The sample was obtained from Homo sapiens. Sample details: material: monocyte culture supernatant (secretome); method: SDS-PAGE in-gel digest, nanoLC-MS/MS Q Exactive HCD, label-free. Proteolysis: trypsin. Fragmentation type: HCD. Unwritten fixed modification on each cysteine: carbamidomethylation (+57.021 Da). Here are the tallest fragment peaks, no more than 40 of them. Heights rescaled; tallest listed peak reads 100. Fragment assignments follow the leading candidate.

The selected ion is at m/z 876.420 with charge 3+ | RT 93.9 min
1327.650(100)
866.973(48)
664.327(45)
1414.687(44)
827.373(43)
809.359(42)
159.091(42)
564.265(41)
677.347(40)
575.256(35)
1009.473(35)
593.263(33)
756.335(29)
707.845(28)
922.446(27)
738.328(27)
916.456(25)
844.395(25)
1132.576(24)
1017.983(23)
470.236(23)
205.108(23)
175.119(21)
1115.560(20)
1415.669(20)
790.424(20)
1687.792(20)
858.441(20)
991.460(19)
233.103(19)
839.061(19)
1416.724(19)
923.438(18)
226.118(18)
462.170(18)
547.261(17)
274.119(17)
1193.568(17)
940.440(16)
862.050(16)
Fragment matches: {"159.09": "imm(W)", "233.10": "b2-H2O", "274.12": "y6-NH3(2+)", "462.17": "b5-H2O", "564.27": "y6", "575.26": "b6-H2O", "593.26": "b6", "664.33": "y13(2+)", "677.35": "y7", "707.85": "y14(2+)", "738.33": "b7-H2O", "756.34": "b7", "790.42": "y8", "809.36": "b8-H2O", "827.37": "b8", "844.40": "y16(2+)", "922.45": "b9-H2O", "940.44": "b9", "1009.47": "b10-H2O", "1017.98": "y19(2+)", "1115.56": "y11", "1327.65": "y13", "1414.69": "y14", "1687.79": "y16"}
Peptide: [Acetyl]-AHDGGIYAISWSPDSTHLLSASGDK
Conf.: fairly high, 90%
Modified residues: acetylation on the N-terminus
Calculated monoisotopic mass: 2626.2300 Da
Intensity explained: 69%
Protein: WD repeat-containing protein 1 (WDR1, O75083)
Taxon: Homo sapiens
Residues whose order the peaks leave open: A1-I6, S10-W11, P13-D14, S15-H17, S20-K25